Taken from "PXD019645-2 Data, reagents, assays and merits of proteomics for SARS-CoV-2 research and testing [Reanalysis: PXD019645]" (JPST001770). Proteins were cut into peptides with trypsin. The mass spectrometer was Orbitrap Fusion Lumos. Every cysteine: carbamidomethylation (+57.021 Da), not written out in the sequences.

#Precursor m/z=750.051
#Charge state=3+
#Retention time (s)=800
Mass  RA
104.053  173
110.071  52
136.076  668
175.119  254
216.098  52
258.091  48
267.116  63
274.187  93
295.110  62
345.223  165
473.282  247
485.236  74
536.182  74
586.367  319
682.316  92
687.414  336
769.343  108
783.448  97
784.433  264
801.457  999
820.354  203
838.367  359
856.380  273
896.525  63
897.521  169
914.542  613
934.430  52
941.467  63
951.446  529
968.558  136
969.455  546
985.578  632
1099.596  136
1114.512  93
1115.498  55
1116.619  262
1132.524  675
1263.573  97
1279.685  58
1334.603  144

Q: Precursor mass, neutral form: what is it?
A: 2247.131 Da, the result of (m/z minus 1.00728) times 3.

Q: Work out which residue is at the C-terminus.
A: Arginine [R].

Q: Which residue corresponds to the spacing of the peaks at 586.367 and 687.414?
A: Measured gap 101.047 versus residue mass 101.048: a match to threonine (T).

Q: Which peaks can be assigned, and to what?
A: 801.46 is y7 | 1132.52 is b10 | 136.08 is Y immonium | 985.58 is y9 | 914.54 is y8 | 969.46 is b9 | 951.45 is b9-H2O | 838.37 is b8-H2O | 687.41 is y6 | 586.37 is y5 | 856.38 is b8 | 784.43 is y7-NH3 | 1116.62 is y10 | 175.12 is y1 | 473.28 is y4 | 104.05 is M immonium | 897.52 is y8-NH3 | 345.22 is y3 | 1334.60 is b12 | 1099.60 is y10-NH3 | 968.56 is y9-NH3 | 769.34 is b7 | 1263.57 is b11 | 783.45 is y7-H2O | 1114.51 is b10-H2O | 274.19 is y2 | 682.32 is b6 | 485.24 is b9 2+ | 941.47 is a9 | 896.53 is y8-H2O | 267.12 is internal-YM-CO | 295.11 is internal-YM | 1279.69 is y11 | 1115.50 is b10-NH3 | 110.07 is H immonium | 216.10 is internal-NT

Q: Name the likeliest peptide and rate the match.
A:
#1 LTHSENSSLYMALNTLQAVR 99%